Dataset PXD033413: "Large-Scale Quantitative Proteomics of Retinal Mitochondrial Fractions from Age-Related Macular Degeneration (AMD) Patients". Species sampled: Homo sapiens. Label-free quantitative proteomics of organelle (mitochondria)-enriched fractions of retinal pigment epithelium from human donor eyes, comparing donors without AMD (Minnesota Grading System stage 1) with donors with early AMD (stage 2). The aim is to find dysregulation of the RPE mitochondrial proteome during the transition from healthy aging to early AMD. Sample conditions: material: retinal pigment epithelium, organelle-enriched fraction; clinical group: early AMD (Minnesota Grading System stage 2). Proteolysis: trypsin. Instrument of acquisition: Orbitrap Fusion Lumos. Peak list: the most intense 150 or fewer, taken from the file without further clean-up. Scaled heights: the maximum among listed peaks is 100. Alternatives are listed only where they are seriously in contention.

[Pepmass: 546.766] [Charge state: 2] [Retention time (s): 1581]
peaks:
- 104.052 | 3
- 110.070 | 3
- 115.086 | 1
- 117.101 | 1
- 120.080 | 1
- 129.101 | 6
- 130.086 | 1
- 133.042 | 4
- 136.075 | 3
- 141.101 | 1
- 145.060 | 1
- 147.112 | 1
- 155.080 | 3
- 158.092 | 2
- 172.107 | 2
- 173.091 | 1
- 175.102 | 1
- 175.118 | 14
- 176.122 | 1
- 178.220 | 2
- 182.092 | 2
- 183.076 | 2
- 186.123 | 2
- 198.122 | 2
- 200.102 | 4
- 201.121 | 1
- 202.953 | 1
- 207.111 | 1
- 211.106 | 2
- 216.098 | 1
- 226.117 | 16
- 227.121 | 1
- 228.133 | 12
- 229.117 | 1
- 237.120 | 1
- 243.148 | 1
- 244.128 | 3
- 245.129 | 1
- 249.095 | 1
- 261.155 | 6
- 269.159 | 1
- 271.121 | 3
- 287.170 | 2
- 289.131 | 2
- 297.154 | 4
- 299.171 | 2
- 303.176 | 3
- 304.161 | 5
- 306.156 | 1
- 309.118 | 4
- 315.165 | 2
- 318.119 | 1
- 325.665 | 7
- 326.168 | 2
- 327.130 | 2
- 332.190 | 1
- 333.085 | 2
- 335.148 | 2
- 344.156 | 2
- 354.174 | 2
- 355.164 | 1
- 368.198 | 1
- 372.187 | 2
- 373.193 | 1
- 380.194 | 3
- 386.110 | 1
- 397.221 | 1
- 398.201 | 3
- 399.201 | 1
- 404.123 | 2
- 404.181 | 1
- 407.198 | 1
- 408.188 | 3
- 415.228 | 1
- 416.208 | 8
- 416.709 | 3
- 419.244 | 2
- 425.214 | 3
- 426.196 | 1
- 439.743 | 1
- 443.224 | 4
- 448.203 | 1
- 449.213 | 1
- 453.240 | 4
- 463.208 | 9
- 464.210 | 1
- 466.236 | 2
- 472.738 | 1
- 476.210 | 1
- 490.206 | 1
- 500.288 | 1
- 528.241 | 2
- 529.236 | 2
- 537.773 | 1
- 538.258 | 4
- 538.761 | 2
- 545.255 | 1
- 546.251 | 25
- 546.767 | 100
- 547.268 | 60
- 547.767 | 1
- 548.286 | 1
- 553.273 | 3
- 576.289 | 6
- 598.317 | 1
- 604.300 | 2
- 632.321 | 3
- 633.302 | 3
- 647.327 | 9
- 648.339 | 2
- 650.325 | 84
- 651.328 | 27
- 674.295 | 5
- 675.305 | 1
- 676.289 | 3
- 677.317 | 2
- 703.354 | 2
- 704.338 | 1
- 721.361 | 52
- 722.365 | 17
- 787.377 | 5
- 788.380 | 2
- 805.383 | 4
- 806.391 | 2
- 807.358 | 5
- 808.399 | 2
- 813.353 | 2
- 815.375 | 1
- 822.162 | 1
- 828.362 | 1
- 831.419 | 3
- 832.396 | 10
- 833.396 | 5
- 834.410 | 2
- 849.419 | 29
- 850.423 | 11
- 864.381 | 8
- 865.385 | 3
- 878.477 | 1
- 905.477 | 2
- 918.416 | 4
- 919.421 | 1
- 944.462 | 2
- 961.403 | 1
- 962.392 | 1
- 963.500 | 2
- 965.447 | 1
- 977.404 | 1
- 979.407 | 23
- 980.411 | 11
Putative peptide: MRQEELMR
Conf.: 0.90
Next best: none
PTMs: none; Molecular formula: C43H77N15O14S2; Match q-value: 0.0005; Taxon: Homo sapiens; Measured neutral mass: 1091.517 Da
Peaks accounted for: prec²⁺ (546.767), prec²⁺ 13C (547.268), y1 (175.118), b3 (416.208), b6 (787.377), b5 (674.295), y6 (805.383), prec-NH3²⁺ (538.258), b7 (918.416), b2-NH3 (271.121), b3-H2O (398.201), imm(M) (104.052), y5 (677.317), b6 13C (788.380), y2-NH3 (289.131), y3 (419.244), y1-NH3 (158.092), y7-NH3 (944.462), y6 13C (806.391), prec-NH3²⁺ 13C (538.761), y7-NH3²⁺ (472.738), prec-H2O²⁺ (537.773), b7 13C (919.421), prec²⁺ 13C2 (547.767), y2 (306.156), y1 13C (176.122), b5 13C (675.305), b3-H2O 13C (399.201)